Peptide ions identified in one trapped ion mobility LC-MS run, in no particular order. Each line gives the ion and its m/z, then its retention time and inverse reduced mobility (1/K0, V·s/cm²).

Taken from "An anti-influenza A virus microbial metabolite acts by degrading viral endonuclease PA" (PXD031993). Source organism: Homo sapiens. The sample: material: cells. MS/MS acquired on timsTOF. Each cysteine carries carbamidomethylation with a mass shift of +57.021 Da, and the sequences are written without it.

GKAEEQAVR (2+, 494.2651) RT 5.1 min; 1/K0 = 0.833
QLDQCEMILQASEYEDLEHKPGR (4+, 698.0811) RT 52.2 min; 1/K0 = 0.937
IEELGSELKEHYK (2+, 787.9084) RT 24.5 min; 1/K0 = 1.094
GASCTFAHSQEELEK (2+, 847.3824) RT 16.9 min; 1/K0 = 1.122
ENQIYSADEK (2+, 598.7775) RT 11.8 min; 1/K0 = 0.903
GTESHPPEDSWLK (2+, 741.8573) RT 25.7 min; 1/K0 = 1.020
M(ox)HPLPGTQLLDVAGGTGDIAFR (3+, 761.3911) RT 67.3 min; 1/K0 = 0.933
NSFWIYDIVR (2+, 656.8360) RT 78.2 min; 1/K0 = 0.952
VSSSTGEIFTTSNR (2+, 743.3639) RT 27.1 min; 1/K0 = 1.002
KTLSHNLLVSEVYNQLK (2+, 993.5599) RT 48.8 min; 1/K0 = 1.209
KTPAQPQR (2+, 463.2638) RT 4.6 min; 1/K0 = 0.815
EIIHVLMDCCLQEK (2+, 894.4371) RT 51.3 min; 1/K0 = 1.137
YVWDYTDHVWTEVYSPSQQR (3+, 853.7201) RT 67.3 min; 1/K0 = 0.958
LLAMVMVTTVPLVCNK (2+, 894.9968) RT 81.0 min; 1/K0 = 1.143
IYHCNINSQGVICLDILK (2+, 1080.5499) RT 61.5 min; 1/K0 = 1.258
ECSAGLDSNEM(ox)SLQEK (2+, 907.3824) RT 18.6 min; 1/K0 = 1.092
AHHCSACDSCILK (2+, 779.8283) RT 8.6 min; 1/K0 = 1.034
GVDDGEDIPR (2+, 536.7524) RT 17.7 min; 1/K0 = 0.862
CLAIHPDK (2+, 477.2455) RT 11.5 min; 1/K0 = 0.849
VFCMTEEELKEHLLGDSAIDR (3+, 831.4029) RT 60.1 min; 1/K0 = 1.044
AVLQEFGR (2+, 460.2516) RT 30.7 min; 1/K0 = 0.813
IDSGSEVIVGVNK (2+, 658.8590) RT 31.0 min; 1/K0 = 0.957
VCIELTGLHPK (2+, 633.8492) RT 38.8 min; 1/K0 = 0.982
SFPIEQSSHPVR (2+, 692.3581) RT 21.1 min; 1/K0 = 1.000
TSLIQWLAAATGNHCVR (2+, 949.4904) RT 79.6 min; 1/K0 = 1.242
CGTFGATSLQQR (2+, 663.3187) RT 24.2 min; 1/K0 = 0.960
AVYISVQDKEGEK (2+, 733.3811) RT 18.5 min; 1/K0 = 1.034
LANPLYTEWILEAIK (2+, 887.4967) RT 87.4 min; 1/K0 = 1.139
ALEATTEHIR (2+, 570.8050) RT 12.4 min; 1/K0 = 0.924
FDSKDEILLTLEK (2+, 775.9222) RT 56.5 min; 1/K0 = 1.065
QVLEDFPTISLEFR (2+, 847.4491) RT 79.8 min; 1/K0 = 1.052
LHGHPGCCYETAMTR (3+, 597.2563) RT 10.9 min; 1/K0 = 0.838
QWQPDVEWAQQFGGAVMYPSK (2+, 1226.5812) RT 77.7 min; 1/K0 = 1.311
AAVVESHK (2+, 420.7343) RT 3.8 min; 1/K0 = 0.792
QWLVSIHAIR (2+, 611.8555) RT 49.9 min; 1/K0 = 0.985
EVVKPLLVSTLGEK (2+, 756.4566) RT 47.2 min; 1/K0 = 1.056
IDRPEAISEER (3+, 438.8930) RT 13.6 min; 1/K0 = 0.767
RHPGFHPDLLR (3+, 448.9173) RT 18.6 min; 1/K0 = 0.817
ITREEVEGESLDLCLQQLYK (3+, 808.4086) RT 62.7 min; 1/K0 = 0.947
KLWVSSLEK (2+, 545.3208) RT 32.5 min; 1/K0 = 0.909
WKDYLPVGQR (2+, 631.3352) RT 35.1 min; 1/K0 = 0.947
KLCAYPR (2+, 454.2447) RT 8.9 min; 1/K0 = 0.842
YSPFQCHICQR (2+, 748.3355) RT 24.0 min; 1/K0 = 1.009
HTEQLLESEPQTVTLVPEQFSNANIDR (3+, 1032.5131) RT 63.4 min; 1/K0 = 1.070
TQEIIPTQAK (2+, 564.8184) RT 22.3 min; 1/K0 = 0.900
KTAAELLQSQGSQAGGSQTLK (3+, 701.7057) RT 26.8 min; 1/K0 = 0.900
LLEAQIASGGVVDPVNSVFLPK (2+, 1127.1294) RT 78.7 min; 1/K0 = 1.269
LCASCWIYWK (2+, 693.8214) RT 63.8 min; 1/K0 = 0.977
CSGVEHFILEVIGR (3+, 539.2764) RT 78.8 min; 1/K0 = 0.795
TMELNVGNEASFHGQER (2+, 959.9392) RT 32.8 min; 1/K0 = 1.155
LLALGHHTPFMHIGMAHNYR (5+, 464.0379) RT 38.3 min; 1/K0 = 0.827
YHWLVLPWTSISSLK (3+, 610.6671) RT 81.5 min; 1/K0 = 0.823
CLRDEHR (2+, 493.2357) RT 0.8 min; 1/K0 = 0.832
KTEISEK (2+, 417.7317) RT 3.7 min; 1/K0 = 0.768
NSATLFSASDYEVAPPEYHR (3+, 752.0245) RT 51.7 min; 1/K0 = 0.973
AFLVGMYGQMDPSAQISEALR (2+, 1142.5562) RT 80.2 min; 1/K0 = 1.290
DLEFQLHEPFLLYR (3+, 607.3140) RT 78.6 min; 1/K0 = 0.852
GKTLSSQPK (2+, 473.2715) RT 4.8 min; 1/K0 = 0.813
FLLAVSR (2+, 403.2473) RT 43.2 min; 1/K0 = 0.787
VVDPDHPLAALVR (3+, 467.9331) RT 47.8 min; 1/K0 = 0.839
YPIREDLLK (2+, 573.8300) RT 33.3 min; 1/K0 = 0.897
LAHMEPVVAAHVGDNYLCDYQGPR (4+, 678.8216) RT 48.1 min; 1/K0 = 0.958
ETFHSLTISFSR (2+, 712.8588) RT 47.6 min; 1/K0 = 0.995
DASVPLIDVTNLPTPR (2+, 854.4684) RT 72.5 min; 1/K0 = 1.100
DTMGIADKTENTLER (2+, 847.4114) RT 30.7 min; 1/K0 = 1.094
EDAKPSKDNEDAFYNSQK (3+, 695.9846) RT 10.8 min; 1/K0 = 0.893
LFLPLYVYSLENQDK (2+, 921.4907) RT 84.0 min; 1/K0 = 1.156
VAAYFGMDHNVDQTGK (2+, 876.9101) RT 30.7 min; 1/K0 = 1.142
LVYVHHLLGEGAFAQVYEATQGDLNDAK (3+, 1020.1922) RT 67.4 min; 1/K0 = 1.095